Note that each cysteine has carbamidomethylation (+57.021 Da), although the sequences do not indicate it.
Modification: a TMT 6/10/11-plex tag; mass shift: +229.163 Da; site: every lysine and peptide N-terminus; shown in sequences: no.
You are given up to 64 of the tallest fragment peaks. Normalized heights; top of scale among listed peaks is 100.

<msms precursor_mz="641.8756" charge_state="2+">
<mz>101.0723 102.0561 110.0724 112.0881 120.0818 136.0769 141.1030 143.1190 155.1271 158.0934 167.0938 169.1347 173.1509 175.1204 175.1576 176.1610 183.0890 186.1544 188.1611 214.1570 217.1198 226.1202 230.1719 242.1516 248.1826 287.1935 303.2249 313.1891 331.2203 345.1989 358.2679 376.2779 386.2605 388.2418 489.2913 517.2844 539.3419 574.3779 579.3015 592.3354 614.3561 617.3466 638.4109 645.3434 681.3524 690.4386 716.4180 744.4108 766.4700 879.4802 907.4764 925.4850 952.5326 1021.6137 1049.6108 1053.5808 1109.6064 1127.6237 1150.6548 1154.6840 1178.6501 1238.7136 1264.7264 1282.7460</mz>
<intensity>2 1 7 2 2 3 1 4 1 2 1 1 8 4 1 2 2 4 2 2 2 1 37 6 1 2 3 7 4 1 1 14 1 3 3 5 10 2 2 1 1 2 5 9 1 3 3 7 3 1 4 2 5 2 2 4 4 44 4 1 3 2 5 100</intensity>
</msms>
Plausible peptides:
1) TGEQVYK | 99%
Modifications: only the fixed ones; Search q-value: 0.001; Organism: Cupriavidus necator; Neutral mass: 1281.737 Da; Residues the ladder does not order: none
Peak labels:
ion	m/z
Q immonium	101.0723
E immonium	102.0561
Y immonium	136.0769
whole tag	230.1719
a1	303.2249
b1	331.2203
y1-H2O	358.2679
y1	376.2779
b2	388.2418
a3	489.2913
b3	517.2844
y2	539.3419
a4	617.3466
y3	638.4109
b4	645.3434
a5	716.4180
b5	744.4108
y4	766.4700
a6	879.4802
b6	907.4764
y6	952.5326
precursor	1282.7460

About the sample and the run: The material is from Cupriavidus necator H16. Digestion: trypsin. Instrument = Q Exactive. Fragment peaks have been charge-reduced to 1+ wherever their charge could be determined.